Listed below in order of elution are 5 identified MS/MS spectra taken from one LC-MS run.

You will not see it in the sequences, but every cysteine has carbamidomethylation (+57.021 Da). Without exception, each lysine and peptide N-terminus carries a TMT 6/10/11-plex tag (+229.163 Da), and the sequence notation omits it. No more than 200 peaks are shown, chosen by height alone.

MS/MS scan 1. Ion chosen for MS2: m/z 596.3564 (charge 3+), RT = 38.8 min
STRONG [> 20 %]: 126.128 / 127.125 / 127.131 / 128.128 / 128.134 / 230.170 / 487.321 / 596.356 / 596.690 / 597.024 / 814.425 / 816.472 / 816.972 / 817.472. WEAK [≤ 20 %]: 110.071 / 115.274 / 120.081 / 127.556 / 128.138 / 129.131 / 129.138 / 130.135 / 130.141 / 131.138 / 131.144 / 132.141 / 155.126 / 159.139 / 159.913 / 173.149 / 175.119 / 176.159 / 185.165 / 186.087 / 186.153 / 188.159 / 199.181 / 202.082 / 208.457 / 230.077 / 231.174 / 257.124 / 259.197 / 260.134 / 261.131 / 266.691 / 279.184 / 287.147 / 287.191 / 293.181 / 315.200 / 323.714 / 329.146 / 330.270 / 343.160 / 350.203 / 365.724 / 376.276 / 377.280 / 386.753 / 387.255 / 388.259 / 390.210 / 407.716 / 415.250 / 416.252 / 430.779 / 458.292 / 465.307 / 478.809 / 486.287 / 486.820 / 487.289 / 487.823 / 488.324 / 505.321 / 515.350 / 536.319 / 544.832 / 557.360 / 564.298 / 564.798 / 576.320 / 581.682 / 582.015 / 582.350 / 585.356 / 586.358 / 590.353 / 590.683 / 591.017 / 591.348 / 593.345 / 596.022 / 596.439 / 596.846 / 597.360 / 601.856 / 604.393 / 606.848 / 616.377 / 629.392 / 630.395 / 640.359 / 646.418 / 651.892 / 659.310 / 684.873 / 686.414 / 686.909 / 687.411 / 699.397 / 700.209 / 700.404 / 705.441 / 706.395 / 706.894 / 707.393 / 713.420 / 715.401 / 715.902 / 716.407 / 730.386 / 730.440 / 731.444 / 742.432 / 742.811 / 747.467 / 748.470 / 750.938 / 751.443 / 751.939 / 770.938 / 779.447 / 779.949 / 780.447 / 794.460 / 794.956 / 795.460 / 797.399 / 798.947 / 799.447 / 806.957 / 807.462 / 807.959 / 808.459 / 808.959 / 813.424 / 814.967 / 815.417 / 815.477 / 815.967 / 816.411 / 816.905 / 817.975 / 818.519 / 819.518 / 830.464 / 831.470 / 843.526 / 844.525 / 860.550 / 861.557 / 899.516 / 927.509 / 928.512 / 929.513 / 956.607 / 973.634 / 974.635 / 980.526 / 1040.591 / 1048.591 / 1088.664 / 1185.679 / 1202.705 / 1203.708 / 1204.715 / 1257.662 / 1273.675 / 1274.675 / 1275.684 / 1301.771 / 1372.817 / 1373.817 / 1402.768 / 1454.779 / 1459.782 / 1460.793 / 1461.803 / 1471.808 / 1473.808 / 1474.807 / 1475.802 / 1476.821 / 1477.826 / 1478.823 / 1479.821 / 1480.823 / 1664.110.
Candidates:
1) GQAVNDLITNRK - firm, 99%
Chemical formula: C71[13C]8H137N21[15N]2O23; Bonds covered: 11 of 11; From protein: Carboxylesterase 1F (Ces1f, Q91WU0); Order taken from the database: none
Labelled peaks: 126.128 reporter ion; 127.125 reporter ion; 127.131 reporter ion; 128.128 reporter ion; 128.134 reporter ion; 128.138 reporter ion; 129.131 reporter ion; 129.138 reporter ion; 130.135 reporter ion; 130.141 reporter ion; 131.138 reporter ion; 131.144 reporter ion; 132.141 reporter ion iso1; 202.082 int ND-CO; 230.077 int ND; 230.170 tag ion; 231.174 tag ion iso1; 259.197 a1; 266.691 y2²⁺; 287.191 b1; 315.200 y3-NH3²⁺; 323.714 y3²⁺; 329.146 int VND; 343.160 int NDL; 365.724 y4-NH3²⁺; 376.276 y1; 377.280 y1 iso1; 387.255 a2; 388.259 a2 iso1; 415.250 b2; 416.252 b2 iso1; 430.779 y5²⁺; 458.292 a3; 478.809 y6-NH3²⁺; 486.287 b3; 487.289 b3 iso1; 487.321 y6²⁺; 487.823 y6²⁺ iso1; 488.324 y6²⁺ iso2; 515.350 y2-NH3; 536.319 y7-NH3²⁺; 544.832 y7²⁺; 557.360 a4; 585.356 b4; 586.358 b4 iso1; 590.353 p-H2O³⁺; 590.683 p-NH3³⁺; 591.017 p-NH3³⁺ iso1; 591.348 p-NH3³⁺ iso2; 593.345 y8-NH3²⁺; 596.356 p³⁺; 596.690 p³⁺ iso1; 597.024 p³⁺ iso2; 597.360 p³⁺ iso3; 601.856 y8²⁺; 629.392 y3-NH3; 630.395 y3-NH3 iso1; 646.418 y3; 686.909 y10²⁺; 687.411 y10²⁺ iso1; 699.397 b5; 700.404 b5 iso1; 706.395 b11²⁺; 706.894 b11²⁺ iso1; 707.393 b11²⁺ iso2; 730.440 y4-NH3; 731.444 y4-NH3 iso1; 742.432 y11-NH3²⁺; 747.467 y4; 748.470 y4 iso1; 750.938 y11²⁺; 751.443 y11²⁺ iso1; 751.939 y11²⁺ iso2; 797.399 b6-NH3; 814.425 b6; 843.526 y5-NH3; 844.525 y5-NH3 iso1; 860.550 y5; 861.557 y5 iso1; 899.516 a7; 927.509 b7; 928.512 b7 iso1; 929.513 b7 iso2; 956.607 y6-NH3; 973.634 y6; 974.635 y6 iso1; 1040.591 b8; 1088.664 y7; 1185.679 y8-NH3; 1202.705 y8; 1203.708 y8 iso1; 1204.715 y8 iso2; 1301.771 y9; 1372.817 y10; 1373.817 y10 iso1

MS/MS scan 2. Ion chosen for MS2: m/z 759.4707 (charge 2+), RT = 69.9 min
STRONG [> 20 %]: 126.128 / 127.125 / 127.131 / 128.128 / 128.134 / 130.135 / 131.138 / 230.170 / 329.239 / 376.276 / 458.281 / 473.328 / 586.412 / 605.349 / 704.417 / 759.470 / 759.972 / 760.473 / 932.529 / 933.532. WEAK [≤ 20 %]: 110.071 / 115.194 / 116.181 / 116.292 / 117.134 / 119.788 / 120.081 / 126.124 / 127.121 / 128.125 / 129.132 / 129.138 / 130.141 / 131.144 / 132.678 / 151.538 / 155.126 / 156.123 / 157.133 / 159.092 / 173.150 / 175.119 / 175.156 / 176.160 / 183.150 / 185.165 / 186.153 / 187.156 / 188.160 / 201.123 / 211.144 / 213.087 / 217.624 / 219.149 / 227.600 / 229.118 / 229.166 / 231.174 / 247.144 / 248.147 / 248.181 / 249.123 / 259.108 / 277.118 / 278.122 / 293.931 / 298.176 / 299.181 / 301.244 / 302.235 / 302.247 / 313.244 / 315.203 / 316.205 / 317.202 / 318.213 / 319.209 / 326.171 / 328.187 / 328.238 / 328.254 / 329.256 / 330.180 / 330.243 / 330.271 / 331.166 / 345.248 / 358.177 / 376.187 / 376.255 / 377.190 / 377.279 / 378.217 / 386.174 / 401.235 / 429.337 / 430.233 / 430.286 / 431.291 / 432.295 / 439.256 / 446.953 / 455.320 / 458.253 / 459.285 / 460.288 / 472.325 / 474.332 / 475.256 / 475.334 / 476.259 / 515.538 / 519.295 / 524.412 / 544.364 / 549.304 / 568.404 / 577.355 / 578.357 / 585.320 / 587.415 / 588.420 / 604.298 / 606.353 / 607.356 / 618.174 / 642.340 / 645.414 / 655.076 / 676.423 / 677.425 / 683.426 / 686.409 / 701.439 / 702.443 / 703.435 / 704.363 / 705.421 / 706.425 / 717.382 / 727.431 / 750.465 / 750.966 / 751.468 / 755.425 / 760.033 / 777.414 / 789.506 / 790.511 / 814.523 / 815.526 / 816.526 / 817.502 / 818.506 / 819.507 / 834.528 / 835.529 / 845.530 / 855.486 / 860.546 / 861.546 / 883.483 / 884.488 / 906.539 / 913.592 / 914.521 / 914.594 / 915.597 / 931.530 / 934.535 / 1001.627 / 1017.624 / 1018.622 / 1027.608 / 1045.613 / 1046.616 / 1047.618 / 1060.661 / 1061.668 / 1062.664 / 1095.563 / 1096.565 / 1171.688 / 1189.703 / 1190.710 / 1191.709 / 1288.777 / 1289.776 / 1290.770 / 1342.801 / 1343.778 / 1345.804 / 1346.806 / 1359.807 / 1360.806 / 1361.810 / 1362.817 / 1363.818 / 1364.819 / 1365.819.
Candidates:
1) VEFVLDLPK - firm, 99%
Chemical formula: C67[13C]8H122N12[15N]2O18; Bonds covered: 8 of 8; From protein: Acyl-coenzyme A synthetase ACSM2, mitochondrial (Acsm2, Q8K0L3); Order taken from the database: none
Labelled peaks: 120.081 immonium F; 126.124 reporter ion; 126.128 reporter ion; 127.121 reporter ion; 127.125 reporter ion; 127.131 reporter ion; 128.125 reporter ion; 128.128 reporter ion; 128.134 reporter ion; 129.132 reporter ion; 129.138 reporter ion; 130.135 reporter ion; 130.141 reporter ion; 131.138 reporter ion; 131.144 reporter ion; 183.150 int LP-CO; 201.123 int LD-CO; 211.144 int LP; 219.149 int FV-CO; 229.118 int LD; 230.170 tag ion; 231.174 tag ion iso1; 247.144 int FV; 249.123 int EF-CO; 259.108 int EF-H2O; 277.118 int EF; 278.122 int EF iso1; 301.244 a1; 302.247 a1 iso1; 326.171 int DLP; 328.187 int VLD; 329.239 b1; 330.243 b1 iso1; 358.177 int EFV-H2O; 376.187 int EFV; 376.276 y1; 377.190 int EFV iso1; 377.279 y1 iso1; 430.286 a2; 431.291 a2 iso1; 432.295 a2 iso2; 439.256 int LDLP; 455.320 y2-H2O; 458.281 b2; 459.285 b2 iso1; 460.288 b2 iso2; 473.328 y2; 474.332 y2 iso1; 475.256 int FVLD; 475.334 y2 iso2; 568.404 y3-H2O; 577.355 a3; 578.357 a3 iso1; 586.412 y3; 587.415 y3 iso1; 588.420 y3 iso2; 605.349 b3; 606.353 b3 iso1; 607.356 b3 iso2; 676.423 a4; 677.425 a4 iso1; 683.426 y4-H2O; 686.409 b4-H2O; 701.439 y4; 702.443 y4 iso1; 704.417 b4; 705.421 b4 iso1; 706.425 b4 iso2; 750.465 p-H2O²⁺; 750.966 p-H2O²⁺ iso1; 751.468 p-H2O²⁺ iso2; 759.470 p²⁺; 759.972 p²⁺ iso1; 760.473 p²⁺ iso2; 789.506 a5; 790.511 a5 iso1; 814.523 y5; 815.526 y5 iso1; 816.526 y5 iso2; 817.502 b5; 818.506 b5 iso1; 819.507 b5 iso2; 913.592 y6; 914.521 b6-H2O; 914.594 y6 iso1; 915.597 y6 iso2; 932.529 b6; 933.532 b6 iso1; 934.535 b6 iso2; 1017.624 a7; 1018.622 a7 iso1; 1027.608 b7-H2O; 1045.613 b7; 1046.616 b7 iso1; 1047.618 b7 iso2; 1060.661 y7; 1061.668 y7 iso1; 1062.664 y7 iso2; 1171.688 y8-H2O; 1189.703 y8; 1190.710 y8 iso1; 1191.709 y8 iso2

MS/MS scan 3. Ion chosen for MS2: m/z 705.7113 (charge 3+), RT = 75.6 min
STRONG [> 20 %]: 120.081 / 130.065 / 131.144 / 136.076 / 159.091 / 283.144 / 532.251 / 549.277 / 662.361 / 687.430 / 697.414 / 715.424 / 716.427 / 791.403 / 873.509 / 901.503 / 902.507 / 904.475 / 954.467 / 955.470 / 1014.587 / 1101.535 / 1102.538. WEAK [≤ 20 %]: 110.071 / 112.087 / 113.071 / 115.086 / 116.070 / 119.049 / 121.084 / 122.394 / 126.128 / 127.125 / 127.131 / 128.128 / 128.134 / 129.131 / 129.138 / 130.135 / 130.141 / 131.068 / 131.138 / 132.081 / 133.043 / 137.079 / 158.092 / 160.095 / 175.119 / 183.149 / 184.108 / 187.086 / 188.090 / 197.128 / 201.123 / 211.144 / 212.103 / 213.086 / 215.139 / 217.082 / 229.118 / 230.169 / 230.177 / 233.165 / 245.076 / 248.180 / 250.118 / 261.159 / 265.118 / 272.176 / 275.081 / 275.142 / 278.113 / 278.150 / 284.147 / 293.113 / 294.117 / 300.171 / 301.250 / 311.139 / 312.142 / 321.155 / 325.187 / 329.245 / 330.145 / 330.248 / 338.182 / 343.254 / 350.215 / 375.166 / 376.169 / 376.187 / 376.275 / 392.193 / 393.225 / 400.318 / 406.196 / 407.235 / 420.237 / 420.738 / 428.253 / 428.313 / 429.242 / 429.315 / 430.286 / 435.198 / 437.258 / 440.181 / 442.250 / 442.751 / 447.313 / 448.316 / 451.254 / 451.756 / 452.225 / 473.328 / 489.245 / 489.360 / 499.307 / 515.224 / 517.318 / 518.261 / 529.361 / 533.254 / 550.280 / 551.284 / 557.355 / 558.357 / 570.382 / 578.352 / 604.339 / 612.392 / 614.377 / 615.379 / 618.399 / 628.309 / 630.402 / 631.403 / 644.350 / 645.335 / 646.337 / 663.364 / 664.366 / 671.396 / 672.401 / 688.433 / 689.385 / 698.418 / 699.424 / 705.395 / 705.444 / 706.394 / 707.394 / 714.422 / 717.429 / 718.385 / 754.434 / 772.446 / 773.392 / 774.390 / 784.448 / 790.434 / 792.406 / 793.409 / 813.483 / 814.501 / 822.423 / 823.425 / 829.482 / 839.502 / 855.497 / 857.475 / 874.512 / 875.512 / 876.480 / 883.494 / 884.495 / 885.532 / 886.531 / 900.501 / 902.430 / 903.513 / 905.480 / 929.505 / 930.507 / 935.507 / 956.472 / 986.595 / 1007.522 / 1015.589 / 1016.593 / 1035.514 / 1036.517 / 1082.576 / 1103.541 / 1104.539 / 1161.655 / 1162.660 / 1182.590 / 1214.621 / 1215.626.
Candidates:
1) VVEGTWIFYELPNYR - firm, 99%
Chemical formula: C99[13C]4H148N21[15N]O26; Bonds covered: 13 of 14; From protein: Gamma-crystallin S (Crygs, O35486); Order taken from the database: V1-V2
Labelled peaks: 112.087 immonium R-NH3; 120.081 immonium F; 121.084 immonium F iso1; 126.128 reporter ion; 127.125 reporter ion; 127.131 reporter ion; 128.128 reporter ion; 128.134 reporter ion; 129.131 reporter ion; 129.138 reporter ion; 130.135 reporter ion; 130.141 reporter ion; 131.138 reporter ion; 131.144 reporter ion; 136.076 immonium Y; 137.079 immonium Y iso1; 158.092 y1-NH3; 159.091 immonium W; 160.095 immonium W iso1; 175.119 y1; 183.149 int LP-CO; 184.108 int PN-CO; 201.123 int VE-CO; 211.144 int LP; 212.103 int PN; 229.118 int VE; 230.169 tag ion; 233.165 int IF-CO; 250.118 int NY-CO; 261.159 int IF; 265.118 int YE-CO; 272.176 int WI-CO; 275.142 y4²⁺; 278.113 int NY; 283.144 int FY-CO; 284.147 int FY-CO iso1; 293.113 int YE; 294.117 int YE iso1; 300.171 int WI; 311.139 int FY; 312.142 int FY iso1; 321.155 y2-NH3; 325.187 int LPN; 338.182 y2; 375.166 int PNY; 376.169 int PNY iso1; 400.318 a2; 406.196 int YEL; 428.313 b2; 429.315 b2 iso1; 435.198 y3-NH3; 440.181 int FYE; 452.225 y3; 529.361 a3; 532.251 y4-NH3; 533.254 y4-NH3 iso1; 549.277 y4; 550.280 y4 iso1; 551.284 y4 iso2; 557.355 b3; 558.357 b3 iso1; 614.377 b4; 615.379 b4 iso1; 645.335 y5-NH3; 646.337 y5-NH3 iso1; 662.361 y5; 663.364 y5 iso1; 664.366 y5 iso2; 697.414 b5-H2O; 698.418 b5-H2O iso1; 699.424 b5-H2O iso2; 715.424 b5; 716.427 b5 iso1; 717.429 b5 iso2; 773.392 y6-H2O; 774.390 y6-H2O iso1; 791.403 y6; 792.406 y6 iso1; 793.409 y6 iso2; 873.509 a6; 874.512 a6 iso1; 875.512 a6 iso2; 883.494 b6-H2O; 884.495 b6-H2O iso1; 901.503 b6; 902.507 b6 iso1; 903.513 b6 iso2; 954.467 y7; 955.470 y7 iso1; 956.472 y7 iso2; 1014.587 b7; 1015.589 b7 iso1; 1016.593 b7 iso2; 1101.535 y8; 1102.538 y8 iso1; 1103.541 y8 iso2; 1104.539 y8 iso3; 1161.655 b8; 1162.660 b8 iso1; 1214.621 y9; 1215.626 y9 iso1

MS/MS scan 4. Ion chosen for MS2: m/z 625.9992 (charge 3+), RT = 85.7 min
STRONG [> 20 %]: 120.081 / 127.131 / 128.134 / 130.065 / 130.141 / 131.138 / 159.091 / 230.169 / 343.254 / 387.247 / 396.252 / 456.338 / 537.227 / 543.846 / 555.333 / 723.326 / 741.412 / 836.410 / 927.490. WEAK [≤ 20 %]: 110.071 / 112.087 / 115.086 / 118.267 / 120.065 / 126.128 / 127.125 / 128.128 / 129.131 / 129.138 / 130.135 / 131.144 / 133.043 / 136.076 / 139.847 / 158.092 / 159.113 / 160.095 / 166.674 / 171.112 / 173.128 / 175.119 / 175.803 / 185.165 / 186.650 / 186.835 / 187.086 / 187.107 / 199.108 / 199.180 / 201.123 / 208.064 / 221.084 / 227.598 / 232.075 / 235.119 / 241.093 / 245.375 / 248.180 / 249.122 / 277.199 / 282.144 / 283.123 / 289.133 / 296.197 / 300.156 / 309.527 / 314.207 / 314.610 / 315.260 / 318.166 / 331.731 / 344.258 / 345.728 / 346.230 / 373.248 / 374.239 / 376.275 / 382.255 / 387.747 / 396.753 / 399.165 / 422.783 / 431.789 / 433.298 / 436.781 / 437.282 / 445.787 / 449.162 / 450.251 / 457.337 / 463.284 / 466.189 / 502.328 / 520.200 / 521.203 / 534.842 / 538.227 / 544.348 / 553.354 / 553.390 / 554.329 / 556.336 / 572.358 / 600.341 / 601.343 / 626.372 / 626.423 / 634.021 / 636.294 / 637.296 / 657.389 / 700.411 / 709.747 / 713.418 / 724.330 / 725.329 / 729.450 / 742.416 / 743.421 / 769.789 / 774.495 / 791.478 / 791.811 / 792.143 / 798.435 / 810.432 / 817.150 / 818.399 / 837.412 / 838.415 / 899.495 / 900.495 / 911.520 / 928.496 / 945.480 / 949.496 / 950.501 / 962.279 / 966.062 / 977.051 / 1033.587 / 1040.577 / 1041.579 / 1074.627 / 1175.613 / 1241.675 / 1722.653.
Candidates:
1) LPDWWLISVACMR - firm, 99%
Chemical formula: C84[13C]4H135N20[15N]O20S2; Bonds covered: 10 of 12; From protein: Acyl-coenzyme A synthetase ACSM5, mitochondrial (Acsm5, Q8BGA8); Order taken from the database: P2-D3, C11-M12
Labelled peaks: 112.087 immonium R-NH3; 126.128 reporter ion; 127.125 reporter ion; 127.131 reporter ion; 128.128 reporter ion; 128.134 reporter ion; 129.131 reporter ion; 129.138 reporter ion; 130.135 reporter ion; 130.141 reporter ion; 131.138 reporter ion; 131.144 reporter ion; 133.043 immonium C(cam); 158.092 y1-NH3; 159.091 immonium W; 159.113 int SV-CO; 160.095 immonium W iso1; 171.112 int VA; 173.128 int IS-CO; 175.119 y1; 187.107 int SV; 201.123 int IS; 230.169 tag ion; 232.075 int AC; 289.133 y2-NH3; 296.197 int LIS-H2O; 314.207 int LIS; 315.260 a1; 343.254 b1; 344.258 b1 iso1; 399.165 int PDW; 449.162 y3-NH3; 466.189 y3; 520.200 y4-NH3; 521.203 y4-NH3 iso1; 537.227 y4; 538.227 y4 iso1; 555.333 b3; 556.336 b3 iso1; 636.294 y5; 637.296 y5 iso1; 713.418 a4; 723.326 y6; 724.330 y6 iso1; 725.329 y6 iso2; 741.412 b4; 742.416 b4 iso1; 743.421 b4 iso2; 818.399 y7-H2O; 836.410 y7; 837.412 y7 iso1; 838.415 y7 iso2; 899.495 a5; 900.495 a5 iso1; 927.490 b5; 928.496 b5 iso1; 949.496 y8; 950.501 y8 iso1; 1040.577 b6; 1041.579 b6 iso1

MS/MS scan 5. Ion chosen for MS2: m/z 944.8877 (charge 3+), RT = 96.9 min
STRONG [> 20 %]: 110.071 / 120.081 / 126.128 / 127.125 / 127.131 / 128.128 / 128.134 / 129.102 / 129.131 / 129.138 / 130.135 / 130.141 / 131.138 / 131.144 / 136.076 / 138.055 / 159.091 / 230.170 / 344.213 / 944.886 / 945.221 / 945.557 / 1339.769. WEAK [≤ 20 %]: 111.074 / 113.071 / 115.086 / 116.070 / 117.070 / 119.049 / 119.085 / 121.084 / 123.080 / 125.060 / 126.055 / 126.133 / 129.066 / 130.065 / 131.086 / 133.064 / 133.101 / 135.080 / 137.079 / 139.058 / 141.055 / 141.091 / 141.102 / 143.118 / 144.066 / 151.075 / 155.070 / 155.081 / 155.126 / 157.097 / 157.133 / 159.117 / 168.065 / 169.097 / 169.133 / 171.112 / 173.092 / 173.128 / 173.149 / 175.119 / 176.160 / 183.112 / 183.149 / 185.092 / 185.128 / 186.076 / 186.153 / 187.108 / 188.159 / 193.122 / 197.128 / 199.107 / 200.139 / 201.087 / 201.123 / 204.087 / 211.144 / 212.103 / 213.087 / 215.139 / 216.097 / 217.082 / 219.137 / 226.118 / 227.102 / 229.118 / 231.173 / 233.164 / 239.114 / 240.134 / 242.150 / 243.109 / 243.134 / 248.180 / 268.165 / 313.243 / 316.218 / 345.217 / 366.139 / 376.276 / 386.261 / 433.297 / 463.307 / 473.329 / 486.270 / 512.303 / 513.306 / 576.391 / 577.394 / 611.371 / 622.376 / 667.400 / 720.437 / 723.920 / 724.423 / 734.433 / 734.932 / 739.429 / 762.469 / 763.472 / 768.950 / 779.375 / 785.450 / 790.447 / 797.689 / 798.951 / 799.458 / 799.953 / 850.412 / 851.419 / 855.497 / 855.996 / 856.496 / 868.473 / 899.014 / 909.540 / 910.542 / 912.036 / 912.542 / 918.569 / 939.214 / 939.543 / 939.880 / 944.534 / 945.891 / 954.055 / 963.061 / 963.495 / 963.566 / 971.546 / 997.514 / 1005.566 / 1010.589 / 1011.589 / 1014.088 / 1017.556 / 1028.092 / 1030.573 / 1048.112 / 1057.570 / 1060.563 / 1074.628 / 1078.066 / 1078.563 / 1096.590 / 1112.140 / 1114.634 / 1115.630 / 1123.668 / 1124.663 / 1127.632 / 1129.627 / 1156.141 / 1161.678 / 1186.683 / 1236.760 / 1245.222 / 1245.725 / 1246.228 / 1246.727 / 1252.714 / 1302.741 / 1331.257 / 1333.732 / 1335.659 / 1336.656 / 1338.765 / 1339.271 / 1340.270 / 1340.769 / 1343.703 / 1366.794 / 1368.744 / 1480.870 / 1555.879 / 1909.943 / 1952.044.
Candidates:
1) NPAVQEEIKEIITFWLSK - firm, 99%
Chemical formula: C124[13C]12H217N26[15N]3O35; Bonds covered: 15 of 17; From protein: Amino acid transporter heavy chain SLC3A1 (Slc3a1, Q91WV7); Order taken from the database: P2-A3, I8-K9
Labelled peaks: 120.081 immonium F; 121.084 immonium F iso1; 126.128 reporter ion; 126.133 reporter ion; 127.125 reporter ion; 127.131 reporter ion; 128.128 reporter ion; 128.134 reporter ion; 129.131 reporter ion; 129.138 reporter ion; 130.135 reporter ion; 130.141 reporter ion; 131.138 reporter ion; 131.144 reporter ion; 159.091 immonium W; 230.170 tag ion; 231.173 tag ion iso1; 268.165 int PAV; 316.218 a1; 344.213 b1; 345.217 b1 iso1; 376.276 y1; 463.307 y2; 512.303 b3; 513.306 b3 iso1; 576.391 y3; 577.394 y3 iso1; 611.371 b4; 734.433 b9²⁺; 734.932 b9²⁺ iso1; 739.429 b5; 762.469 y4; 763.472 y4 iso1; 790.447 b10-NH3²⁺; 798.951 b10²⁺; 799.458 b10²⁺ iso1; 799.953 b10²⁺ iso2; 855.497 b11²⁺; 855.996 b11²⁺ iso1; 856.496 b11²⁺ iso2; 868.473 b6; 909.540 y5; 910.542 y5 iso1; 912.036 b12²⁺; 912.542 b12²⁺ iso1; 918.569 y11²⁺; 939.214 p-NH3³⁺; 939.543 p-NH3³⁺ iso1; 939.880 p-NH3³⁺ iso2; 944.886 p³⁺; 945.221 p³⁺ iso1; 945.557 p³⁺ iso2; 945.891 p³⁺ iso3; 954.055 b13-NH3²⁺; 997.514 b7; 1010.589 y6; 1011.589 y6 iso1; 1123.668 y7; 1124.663 y7 iso1; 1236.760 y8; 1245.222 y17²⁺; 1245.725 y17²⁺ iso1; 1246.228 y17²⁺ iso2; 1246.727 y17²⁺ iso3

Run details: The biological material was derived from Mus musculus. The sample was digested using trypsin. The instrument in this experiment was Orbitrap Exploris 240; ions were fragmented by HCD.